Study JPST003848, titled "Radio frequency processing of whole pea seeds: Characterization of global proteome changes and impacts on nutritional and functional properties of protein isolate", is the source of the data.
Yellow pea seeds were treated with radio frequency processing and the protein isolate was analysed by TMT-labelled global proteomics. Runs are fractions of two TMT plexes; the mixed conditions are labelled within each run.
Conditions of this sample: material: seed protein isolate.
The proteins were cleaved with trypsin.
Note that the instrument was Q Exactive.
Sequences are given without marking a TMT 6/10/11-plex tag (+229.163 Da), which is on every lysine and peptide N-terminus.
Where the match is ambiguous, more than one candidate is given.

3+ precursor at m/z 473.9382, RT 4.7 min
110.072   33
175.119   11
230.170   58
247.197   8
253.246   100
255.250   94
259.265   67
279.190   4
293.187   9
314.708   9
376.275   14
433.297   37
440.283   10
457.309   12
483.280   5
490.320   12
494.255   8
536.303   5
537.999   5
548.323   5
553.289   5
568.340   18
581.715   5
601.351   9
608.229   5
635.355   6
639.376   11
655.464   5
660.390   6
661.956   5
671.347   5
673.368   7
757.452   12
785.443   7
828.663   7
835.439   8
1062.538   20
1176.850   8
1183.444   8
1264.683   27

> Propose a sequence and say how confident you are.
RAQAESDGK 0.99

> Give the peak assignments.
230.170 is intact tag, 293.187 is b3^2, 376.275 is y1, 433.297 is y2, 440.283 is b2-NH3, 457.309 is b2, 494.255 is b7^2, 548.323 is y3, 568.340 is b3-NH3, 635.355 is y4, 639.376 is b4-NH3, 757.452 is a5, 785.443 is b5, 835.439 is y6

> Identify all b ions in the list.
b2, b3, b5 and b7.

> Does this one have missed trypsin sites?
The sequence shows 1: after R1.

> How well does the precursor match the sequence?
The mass error is +3.1 ppm, as the calculated m/z is 473.9367.